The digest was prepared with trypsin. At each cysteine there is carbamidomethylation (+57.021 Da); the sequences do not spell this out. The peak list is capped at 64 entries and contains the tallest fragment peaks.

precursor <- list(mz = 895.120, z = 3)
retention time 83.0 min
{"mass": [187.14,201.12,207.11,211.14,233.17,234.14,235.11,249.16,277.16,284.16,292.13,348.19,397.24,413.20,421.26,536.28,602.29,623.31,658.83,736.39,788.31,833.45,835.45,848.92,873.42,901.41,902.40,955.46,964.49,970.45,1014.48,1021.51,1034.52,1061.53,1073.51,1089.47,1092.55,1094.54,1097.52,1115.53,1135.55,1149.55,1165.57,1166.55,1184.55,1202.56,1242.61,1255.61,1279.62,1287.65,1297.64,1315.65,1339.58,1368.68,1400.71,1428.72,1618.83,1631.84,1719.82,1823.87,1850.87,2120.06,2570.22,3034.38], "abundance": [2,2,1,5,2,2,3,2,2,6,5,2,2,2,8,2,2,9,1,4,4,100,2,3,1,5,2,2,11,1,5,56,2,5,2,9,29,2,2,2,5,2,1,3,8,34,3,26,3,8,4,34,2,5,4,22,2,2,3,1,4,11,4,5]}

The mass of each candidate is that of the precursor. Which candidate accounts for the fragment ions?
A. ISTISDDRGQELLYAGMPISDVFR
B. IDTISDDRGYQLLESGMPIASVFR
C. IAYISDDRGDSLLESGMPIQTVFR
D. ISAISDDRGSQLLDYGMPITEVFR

Answer A: ISTISDDRGQELLYAGMPISDVFR. b and y ions with a match: 17 for A, 2 for B, 4 for C and 3 for D.

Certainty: 99%
Ion assignments: 833.45 y7; 1021.51 y9; 1202.56 b11; 1315.65 b12; 1092.55 y10; 1255.61 y11; 1428.72 b13; 964.49 y8; 623.31 y5; 1184.55 b11-H2O; 1287.65 a12; 421.26 y3; 284.16 b3-H2O; 292.13 internal-YAG; 1368.68 y12; 211.14 internal-PI; 1850.87 b17; 2570.22 y23; 1297.64 b12-H2O; 736.39 y6; 235.11 internal-YA; 536.28 y4; 249.16 internal-LY-CO; 1073.51 b10; 277.16 internal-LY; 201.12 b2; 413.20 internal-PISD; 397.24 b4-H2O; 348.19 internal-LYA; 207.11 internal-YA-CO